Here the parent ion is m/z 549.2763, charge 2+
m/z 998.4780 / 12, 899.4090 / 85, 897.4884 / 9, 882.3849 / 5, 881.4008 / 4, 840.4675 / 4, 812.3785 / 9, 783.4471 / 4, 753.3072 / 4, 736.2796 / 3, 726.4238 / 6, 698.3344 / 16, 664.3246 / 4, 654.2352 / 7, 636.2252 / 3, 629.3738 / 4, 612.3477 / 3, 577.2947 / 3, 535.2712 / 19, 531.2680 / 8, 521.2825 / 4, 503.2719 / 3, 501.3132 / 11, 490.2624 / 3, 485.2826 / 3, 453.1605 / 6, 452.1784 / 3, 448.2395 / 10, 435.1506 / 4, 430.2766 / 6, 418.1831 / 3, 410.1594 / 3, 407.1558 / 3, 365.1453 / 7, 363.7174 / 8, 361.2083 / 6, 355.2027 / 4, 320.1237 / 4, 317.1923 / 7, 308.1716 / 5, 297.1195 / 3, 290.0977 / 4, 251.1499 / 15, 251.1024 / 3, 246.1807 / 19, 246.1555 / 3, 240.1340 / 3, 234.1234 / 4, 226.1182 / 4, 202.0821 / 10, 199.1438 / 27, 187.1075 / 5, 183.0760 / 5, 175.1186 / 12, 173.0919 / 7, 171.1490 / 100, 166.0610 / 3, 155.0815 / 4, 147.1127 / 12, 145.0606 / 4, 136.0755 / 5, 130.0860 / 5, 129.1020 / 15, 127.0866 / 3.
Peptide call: VVSNYSSDVK [firm, 99%]
Mods: none; Elemental formula: C47H76N12O18; Theoretical neutral mass: 1096.5401 Da; Mass error: -1.8 ppm; Cleavages seen: 9 of 9; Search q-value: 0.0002; Residues the ladder does not order: none
Marked peaks: 171.1490: a_2+; 899.4090: y_8+; 199.1438: b_2+; 246.1807: y_2+; 535.2712: y_5+; 698.3344: y_6+; 129.1020: y_1-H2O+; 998.4780: y_9+; 147.1127: y_1+; 202.0821: int(SN); 448.2395: y_4+; 812.3785: y_7+; 365.1453: int(SNY); 453.1605: int(YSSD); 361.2083: y_3+; 130.0860: y_1-NH3+; 136.0755: imm Y; 882.3849: y_8-NH3+; 187.1075: int(VS); 881.4008: y_8-H2O+; 290.0977: int(SSD); 452.1784: int(SNYS); 251.1024: int(YS)
Likely interfering peptide: EAGGGPQAIAAR, charge 2, m/z 549.29; its peaks: 175.1186: y_1+; 246.1555: y_2+; 317.1923: y_3+; 430.2766: y_4+; 501.3132: y_5+; 629.3738: y_6+; 726.4238: y_7+; 783.4471: y_8+; 840.4675: y_9+; 897.4884: y_10+

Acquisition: Organism(s): Marchantia polymorpha. Proteolysis: trypsin. MS instrument: Orbitrap Exploris 480 | fragmentation: HCD.